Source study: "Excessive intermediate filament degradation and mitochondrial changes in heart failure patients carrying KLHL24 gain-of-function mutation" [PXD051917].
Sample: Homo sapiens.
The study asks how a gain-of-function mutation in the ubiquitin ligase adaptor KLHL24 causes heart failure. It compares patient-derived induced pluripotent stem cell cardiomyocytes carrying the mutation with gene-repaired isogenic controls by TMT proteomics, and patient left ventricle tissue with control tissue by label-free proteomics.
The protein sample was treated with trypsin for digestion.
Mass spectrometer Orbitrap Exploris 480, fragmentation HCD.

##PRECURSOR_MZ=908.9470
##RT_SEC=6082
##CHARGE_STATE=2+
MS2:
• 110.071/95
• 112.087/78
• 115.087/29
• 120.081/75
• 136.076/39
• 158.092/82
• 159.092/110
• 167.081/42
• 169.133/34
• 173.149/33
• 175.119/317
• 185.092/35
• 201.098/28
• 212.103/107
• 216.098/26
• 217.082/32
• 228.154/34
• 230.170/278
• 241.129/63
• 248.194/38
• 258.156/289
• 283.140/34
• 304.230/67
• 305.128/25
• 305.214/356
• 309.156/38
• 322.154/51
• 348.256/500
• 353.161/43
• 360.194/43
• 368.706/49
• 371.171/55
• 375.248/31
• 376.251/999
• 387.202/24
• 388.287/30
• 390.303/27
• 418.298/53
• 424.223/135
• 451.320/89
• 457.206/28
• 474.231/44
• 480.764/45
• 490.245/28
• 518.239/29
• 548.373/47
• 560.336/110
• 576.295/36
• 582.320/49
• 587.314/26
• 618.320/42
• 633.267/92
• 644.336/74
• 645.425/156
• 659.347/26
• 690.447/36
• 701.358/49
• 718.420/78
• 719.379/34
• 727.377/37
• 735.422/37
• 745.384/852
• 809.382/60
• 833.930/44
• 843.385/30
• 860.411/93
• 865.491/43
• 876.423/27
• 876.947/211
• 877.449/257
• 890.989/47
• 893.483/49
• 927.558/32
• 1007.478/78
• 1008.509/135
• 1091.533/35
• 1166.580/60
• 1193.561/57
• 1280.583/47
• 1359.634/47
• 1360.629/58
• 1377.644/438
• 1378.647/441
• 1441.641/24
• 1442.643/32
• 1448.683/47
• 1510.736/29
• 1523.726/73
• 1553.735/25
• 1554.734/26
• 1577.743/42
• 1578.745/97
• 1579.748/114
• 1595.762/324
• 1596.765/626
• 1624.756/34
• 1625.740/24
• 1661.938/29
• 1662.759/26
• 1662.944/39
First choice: (+304.21)-APSWFDTGLSEM(+15.99)R (prob. 99%)
Modifications: a TMTpro tag on the N-terminus and oxidation on M12; Molecular formula: C74[13C]7H122N18[15N]2O25S; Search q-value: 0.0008; Source protein: Alpha-crystallin B chain (CRYAB, P02511); Species: Homo sapiens
Identified fragments: {"immonium R-NH3": 112.087, "immonium F": 120.081, "y(1)-NH3+": 158.092, "immonium W": 159.092, "y(1)+": 175.119, "y(2)-CH4SO+": 258.156, "y(2)-NH3+": 305.128, "cleaved tag": 305.214, "y(2)+": 322.154, "a(1)+": 348.256, "PSW-H2O internal": 353.161, "PSW internal": 371.171, "b(1)+": 376.251, "y(3)-CH4SO+": 387.202, "y(4)-CH4SO+": 474.231, "PSWF internal": 518.239, "b(3)+": 560.336, "y(5)-CH4SO+": 587.314, "PSWFD internal": 633.267, "y(6)-CH4SO+": 644.336, "y(7)-CH4SO+": 745.384, "y(7)+": 809.382, "y(8)-CH4SO+": 860.411, "a(5)+": 865.491, "parent-CH4SO++": 876.947, "parent-CH4SO++ isotope": 877.449, "b(5)+": 893.483, "y(9)-CH4SO+": 1007.478, "b(6)+": 1008.509, "b(8)+": 1166.580, "y(10)-CH4SO+": 1193.561, "y(11)-CH4SO+": 1280.583, "y(12)-CH4SO+": 1377.644, "y(12)-CH4SO+ isotope": 1378.647, "y(12)+": 1441.641, "y(12)+ isotope": 1442.643, "b(12)-H2O+": 1624.756}